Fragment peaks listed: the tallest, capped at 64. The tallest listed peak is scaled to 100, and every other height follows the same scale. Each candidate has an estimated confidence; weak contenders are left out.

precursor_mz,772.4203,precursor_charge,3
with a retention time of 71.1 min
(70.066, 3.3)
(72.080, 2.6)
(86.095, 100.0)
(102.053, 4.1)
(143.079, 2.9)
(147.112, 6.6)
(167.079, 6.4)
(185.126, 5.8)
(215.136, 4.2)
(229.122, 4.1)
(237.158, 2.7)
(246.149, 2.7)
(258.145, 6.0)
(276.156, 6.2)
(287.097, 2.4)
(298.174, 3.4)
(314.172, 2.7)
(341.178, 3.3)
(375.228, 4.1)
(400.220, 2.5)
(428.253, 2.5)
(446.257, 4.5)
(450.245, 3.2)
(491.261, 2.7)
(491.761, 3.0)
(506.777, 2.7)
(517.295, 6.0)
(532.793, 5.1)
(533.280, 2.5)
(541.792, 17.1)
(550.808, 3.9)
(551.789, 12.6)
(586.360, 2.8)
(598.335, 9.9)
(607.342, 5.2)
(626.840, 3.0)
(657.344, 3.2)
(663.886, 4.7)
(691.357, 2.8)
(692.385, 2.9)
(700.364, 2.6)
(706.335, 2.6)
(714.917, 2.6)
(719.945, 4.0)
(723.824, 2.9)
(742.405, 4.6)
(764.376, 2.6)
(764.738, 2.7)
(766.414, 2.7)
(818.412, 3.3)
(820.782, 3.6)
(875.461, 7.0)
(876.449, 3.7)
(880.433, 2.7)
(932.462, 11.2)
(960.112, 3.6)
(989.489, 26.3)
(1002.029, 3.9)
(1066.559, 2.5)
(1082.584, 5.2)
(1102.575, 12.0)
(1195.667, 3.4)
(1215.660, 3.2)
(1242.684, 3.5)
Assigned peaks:
86.095 L/I immonium
989.489 y11
541.792 b11-H2O²⁺
551.789 y12²⁺
1102.575 y12
932.462 y10
598.335 b12-H2O²⁺
875.461 y9
147.112 y1
276.156 y2
517.295 y5
258.145 y2-H2O
185.126 b2
607.342 b12²⁺
1082.584 b11-H2O
663.886 b13²⁺
742.405 b7
446.257 y4
375.228 y3
550.808 b11²⁺
1195.667 b12-H2O
818.412 y8
1215.660 y13
491.761 b10-NH3²⁺
692.385 b14²⁺
314.172 b3
766.414 precursor-H2O³⁺
700.364 y15-H2O²⁺
72.080 V immonium
400.220 b8²⁺
428.253 y4-H2O
287.097 internal GGGD
Candidates:
1. LAEISGK[+43.0058]GVTTIIGGGDSVAAVEK (prob. 90%)
Modifications: carbamylation on K7
Calculated monoisotopic mass: 2314.2380 Da
Precursor error: +0.5 ppm
Bond coverage: 15 of 23
Protein match: Phosphoglycerate kinase (L484_003013, W9QWX1)
Residues: 343-366
Neutral mass: 2314.239 Da
Residues whose order the peaks leave open: L1-A2, I4-K7, V9-T11, D17-V19

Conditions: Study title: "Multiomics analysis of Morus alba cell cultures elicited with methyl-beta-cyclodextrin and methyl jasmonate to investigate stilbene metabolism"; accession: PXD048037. The sample under study is from Morus alba. Recorded for this sample: material: suspension culture cells; extract: total protein, phenol extraction, tryptic digest. The sample was digested using trypsin. Note that the data were acquired on 6550 iFunnel Q-TOF LC/MS with CID fragmentation.